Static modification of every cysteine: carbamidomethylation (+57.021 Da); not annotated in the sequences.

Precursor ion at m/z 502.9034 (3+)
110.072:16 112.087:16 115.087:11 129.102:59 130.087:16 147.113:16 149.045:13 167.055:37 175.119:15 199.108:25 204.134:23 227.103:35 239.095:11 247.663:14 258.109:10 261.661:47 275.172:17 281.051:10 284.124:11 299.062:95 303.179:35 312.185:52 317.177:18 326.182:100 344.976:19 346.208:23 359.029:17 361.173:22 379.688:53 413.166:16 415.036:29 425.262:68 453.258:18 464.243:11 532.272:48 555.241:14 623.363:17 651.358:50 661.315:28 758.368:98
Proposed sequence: RKAS[Phospho]PEPEGEAAGK
Confidence in the match: 0.99
Also possible: none close
PTMs: phosphorylation on S4; Mass error: +0.6 ppm; Share of listed intensity explained: 63%; Bond coverage: 7 of 13; Residues whose order the peaks leave open: R1-E6, G9-E10
Peak annotations:
  147.11 y_1
  204.13 y_2
  275.17 y_3
  346.21 y_4
  532.27 y_6
  661.32 y_7
  758.37 y_8
  379.69 y_8(2+)
  129.10 y_1-H2O
  130.09 y_1-NH3
  425.26 b_4-H3PO4
  261.66 b_5-H3PO4(2+)
  651.36 b_6-H3PO4
  326.18 b_6-H3PO4(2+)
  199.11 internal PE-CO
  227.10 internal PE
  258.11 internal GEA
  284.12 internal PEG
  413.17 internal EPEG
  555.24 internal PEGEAA
  112.09 imm(R-NH3)

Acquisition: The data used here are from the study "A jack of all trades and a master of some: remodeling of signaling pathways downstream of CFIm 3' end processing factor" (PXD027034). Source organism: Homo sapiens. Sample details: material: cultured cells (cell line). Spectrometer: Q Exactive HF.